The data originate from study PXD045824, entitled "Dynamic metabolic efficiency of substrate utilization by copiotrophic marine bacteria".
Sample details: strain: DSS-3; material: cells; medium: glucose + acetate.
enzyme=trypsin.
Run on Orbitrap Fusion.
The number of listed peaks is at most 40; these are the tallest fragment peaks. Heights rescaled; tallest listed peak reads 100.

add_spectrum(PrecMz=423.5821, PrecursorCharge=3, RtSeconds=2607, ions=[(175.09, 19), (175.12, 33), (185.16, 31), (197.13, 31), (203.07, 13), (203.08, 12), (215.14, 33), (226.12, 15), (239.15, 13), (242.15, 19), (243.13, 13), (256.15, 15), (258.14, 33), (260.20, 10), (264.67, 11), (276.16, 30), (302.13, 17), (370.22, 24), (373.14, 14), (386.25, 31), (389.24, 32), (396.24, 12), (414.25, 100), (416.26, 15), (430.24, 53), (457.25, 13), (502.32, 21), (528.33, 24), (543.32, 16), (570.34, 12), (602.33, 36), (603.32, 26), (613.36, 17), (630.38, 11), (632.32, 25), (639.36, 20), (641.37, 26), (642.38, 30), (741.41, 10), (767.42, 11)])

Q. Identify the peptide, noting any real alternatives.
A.
1. VRGTPQQIIEK | 99%

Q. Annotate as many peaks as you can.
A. 414.25 is b(4), 258.14 is y(2)-H2O, 389.24 is y(3), 386.25 is a(4), 276.16 is y(2), 502.32 is y(4), 639.36 is b(6), 613.36 is y(5)-NH3, 256.15 is b(5) 2+, 239.15 is b(2)-NH3, 396.24 is b(4)-H2O, 767.42 is b(7), 630.38 is y(5), 741.41 is y(6)-NH3